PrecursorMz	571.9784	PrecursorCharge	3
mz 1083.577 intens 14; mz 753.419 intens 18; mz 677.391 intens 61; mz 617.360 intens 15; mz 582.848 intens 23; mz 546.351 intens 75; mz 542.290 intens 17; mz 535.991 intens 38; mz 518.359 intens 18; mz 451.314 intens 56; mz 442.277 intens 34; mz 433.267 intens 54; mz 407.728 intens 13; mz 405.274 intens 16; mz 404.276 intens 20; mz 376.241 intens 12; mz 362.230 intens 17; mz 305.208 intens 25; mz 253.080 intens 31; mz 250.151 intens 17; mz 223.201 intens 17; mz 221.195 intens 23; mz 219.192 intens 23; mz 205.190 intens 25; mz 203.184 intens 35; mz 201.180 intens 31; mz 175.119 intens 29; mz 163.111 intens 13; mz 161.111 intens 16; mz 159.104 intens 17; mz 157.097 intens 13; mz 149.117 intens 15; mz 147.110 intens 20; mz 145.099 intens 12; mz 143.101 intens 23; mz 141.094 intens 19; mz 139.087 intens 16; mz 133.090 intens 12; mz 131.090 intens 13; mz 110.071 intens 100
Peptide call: (+304.21)-GAIMHFGNMK(+304.21)
Estimated probability: 0.99
Modified residues: an iTRAQ 8-plex tag on the N-terminus and an iTRAQ 8-plex tag on K10
Molecular formula: C62[13C]14H124N20[15N]2O18S2
Precursor error: -10.6 ppm
Backbone bonds with an ion: 7 of 9
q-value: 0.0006
Specificity: one end was not made by the enzyme
Assignments: 110.071 [immonium H], 305.208 [whole tag], 362.230 [b1+], 405.274 [a2+], 407.728 [b5++], 433.267 [b2+], 451.314 [y1+], 518.359 [a3+], 546.351 [b3+], 677.391 [b4+], 753.419 [y4+]

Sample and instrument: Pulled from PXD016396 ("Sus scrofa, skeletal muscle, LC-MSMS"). Organism of origin: Sus scrofa domesticus. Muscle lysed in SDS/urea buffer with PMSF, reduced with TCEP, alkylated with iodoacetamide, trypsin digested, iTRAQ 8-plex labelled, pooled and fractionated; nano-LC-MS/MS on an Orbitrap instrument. Experimental condition: run type: fraction series; strain: Duroc x Landrace x Large White crossbred; material: longissimus dorsi skeletal muscle; multiplexed diets: control (1.31% lysine), lysine deficiency (0.83% lysine), lysine rescue, pooled reference; fraction: 8. Cleavage enzyme: trypsin. Mass spectrometer: Orbitrap Fusion. Fragmentation method: HCD.